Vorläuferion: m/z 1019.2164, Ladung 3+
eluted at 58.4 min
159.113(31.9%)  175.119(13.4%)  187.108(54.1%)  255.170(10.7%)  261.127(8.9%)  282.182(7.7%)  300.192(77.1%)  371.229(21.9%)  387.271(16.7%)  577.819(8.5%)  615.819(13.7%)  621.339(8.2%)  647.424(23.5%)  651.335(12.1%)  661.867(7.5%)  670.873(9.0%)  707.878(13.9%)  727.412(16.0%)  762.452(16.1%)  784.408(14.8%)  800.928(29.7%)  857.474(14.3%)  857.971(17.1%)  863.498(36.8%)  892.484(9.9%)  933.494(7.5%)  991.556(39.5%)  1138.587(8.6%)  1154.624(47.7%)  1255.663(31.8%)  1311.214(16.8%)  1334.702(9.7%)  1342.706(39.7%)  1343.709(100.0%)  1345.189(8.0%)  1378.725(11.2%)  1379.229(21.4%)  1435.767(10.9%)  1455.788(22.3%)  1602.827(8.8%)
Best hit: SVIAPLAEHHVSVLM[Oxidation]LSTYQTDFILVR
Estimated probability: 99%
Modifications: oxidation on M15; Theoretical neutral mass: 3054.6212 Da; Precursor error: +2.0 ppm; Explained intensity: 75%; Bonds covered: 16 of 26; Source protein: Cytosolic arginine sensor for mTORC1 subunit 1 (CASTOR1, Q8WTX7); Protein positions: 100-126; Organism: Homo sapiens
Ions assigned:
a2 159.113
y1 175.119
b2 187.108
LM[Oxidation] internal 261.127
b3-H2O 282.182
b3 300.192
b4 371.229
y3 387.271
b11²⁺ 577.819
b12²⁺ 621.339
y5 647.424
b13-H2O²⁺ 661.867
b13²⁺ 670.873
b14²⁺ 727.412
y6 762.452
b15²⁺ 800.928
b16²⁺ 857.474
b16²⁺ isotope 857.971
y7 863.498
y8 991.556
b21-H2O²⁺ 1138.587
b11 1154.624
y10 1255.663
y23-NH3²⁺ 1334.702
y11 1342.706
y24²⁺ 1378.725
y24²⁺ isotope 1379.229
y12 1455.788
y13 1602.827

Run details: The material is from Homo sapiens. Proteins were proteolysed with trypsin. How were the ions fragmented? By HCD.